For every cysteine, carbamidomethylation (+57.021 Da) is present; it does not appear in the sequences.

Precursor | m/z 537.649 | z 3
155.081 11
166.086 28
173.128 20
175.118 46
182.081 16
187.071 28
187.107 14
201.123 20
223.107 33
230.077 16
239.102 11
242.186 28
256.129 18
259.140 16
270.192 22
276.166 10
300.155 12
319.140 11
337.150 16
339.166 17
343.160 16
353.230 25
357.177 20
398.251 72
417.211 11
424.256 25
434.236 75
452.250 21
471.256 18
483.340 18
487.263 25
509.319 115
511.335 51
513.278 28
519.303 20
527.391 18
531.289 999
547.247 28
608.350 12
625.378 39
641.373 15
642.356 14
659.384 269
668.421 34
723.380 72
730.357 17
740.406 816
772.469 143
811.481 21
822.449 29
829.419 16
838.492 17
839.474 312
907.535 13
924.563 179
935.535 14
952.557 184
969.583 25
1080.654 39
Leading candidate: RLQLNDVIKPGTTR
Confidence: firm
Modified residues: none | Molecular formula: C69H123N23O21 | Calculated monoisotopic mass: 1609.9264 Da | Matched intensity: 85% | Cleavages seen: 11 of 13 | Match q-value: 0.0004 | Protein: DnaJ homolog subfamily B member 13 (dnj-13, Q20774) | Residues: 275-288 | Measured neutral mass: 1609.925 Da | Specificity: one end was not made by the enzyme | Order not shown by the fragments: R1-L2, G11-T12
Annotation: 531.29 y5 | 740.41 b6 | 839.47 b7 | 659.38 y6 | 952.56 b8 | 924.56 a8 | 772.47 y7 | 434.24 y4 | 723.38 b6-NH3 | 398.25 b3 | 511.34 b4 | 175.12 y1 | 1080.65 b9 | 625.38 b5 | 822.45 b7-NH3 | 242.19 int IK | 513.28 y5-H2O | 270.19 b2 | 811.48 a7 | 357.18 int PGTT | 256.13 int PGT | 483.34 a4 | 343.16 int LND | 230.08 int ND | 259.14 y2-NH3 | 641.37 y6-H2O | 935.54 b8-NH3 | 642.36 y6-NH3 | 608.35 b5-NH3 | 155.08 int PG | 417.21 y4-NH3 | 276.17 y2

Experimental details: Sample source (organism): Caenorhabditis elegans. Conditions of this sample: strain: syp-4::ha(ie29); gfp::cosa-1(meIs8); genotype: HA-tagged SYP-4, GFP-tagged COSA-1; material: meiotic nuclei from germline; time: young adult (48 hours after L1); medium: peptone-enriched nematode growth medium with E. coli OP50; treatment: bait: anti-HA antibody (SYP-4::HA); extract: anti-HA immunoprecipitation, in-gel digestion. Protease: chymotrypsin.